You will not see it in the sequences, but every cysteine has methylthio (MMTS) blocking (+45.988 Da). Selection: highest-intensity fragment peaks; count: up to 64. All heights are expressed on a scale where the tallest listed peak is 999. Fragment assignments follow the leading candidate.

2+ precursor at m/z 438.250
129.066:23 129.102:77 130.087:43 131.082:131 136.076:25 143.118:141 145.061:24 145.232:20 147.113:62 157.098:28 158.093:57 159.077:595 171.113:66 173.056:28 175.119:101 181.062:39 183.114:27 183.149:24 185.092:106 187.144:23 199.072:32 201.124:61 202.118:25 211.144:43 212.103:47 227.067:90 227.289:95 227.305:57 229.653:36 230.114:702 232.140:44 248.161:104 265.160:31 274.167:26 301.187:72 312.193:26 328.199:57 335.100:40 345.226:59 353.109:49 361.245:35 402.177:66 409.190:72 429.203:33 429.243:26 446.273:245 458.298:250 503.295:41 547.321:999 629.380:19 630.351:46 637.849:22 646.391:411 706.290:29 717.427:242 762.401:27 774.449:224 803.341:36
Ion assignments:
internal GA	129.066
a2	131.082
internal AV-28	143.118
y1-17	158.093
b2	159.077
internal AV	171.113
y1	175.119
internal VT-18	183.114
internal VT	201.124
a3	202.118
b3-18	212.103
b3	230.114
y2	232.140
y5-18^2+	265.160
y5^2+	274.167
y3-17	328.199
y3	345.226
parent-18^2+	429.243
y4	446.273
y5	547.321
y6	646.391
y7	717.427
y8	774.449
Assignment: TGAVTTLGR (99%)
Chemical formula: C36H66N12O13; Share of listed intensity explained: 70%; Protein match: Aspartokinase 1, chloroplastic (AK1, Q9LYU8); Taxon: Arabidopsis thaliana; Measured neutral mass: 874.485 Da; Residues the ladder does not order: none

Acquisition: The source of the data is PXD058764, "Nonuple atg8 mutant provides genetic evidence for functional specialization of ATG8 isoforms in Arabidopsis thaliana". The sample was sourced from Arabidopsis thaliana. Experimental condition: strain: Col-0; material: seedlings, 7-day-old; extract: streptavidin pull-down of biotinylated proteins, on-bead trypsin digest. The digest was prepared with trypsin. Fragment spectra were generated by HCD and measured on Orbitrap Exploris 480.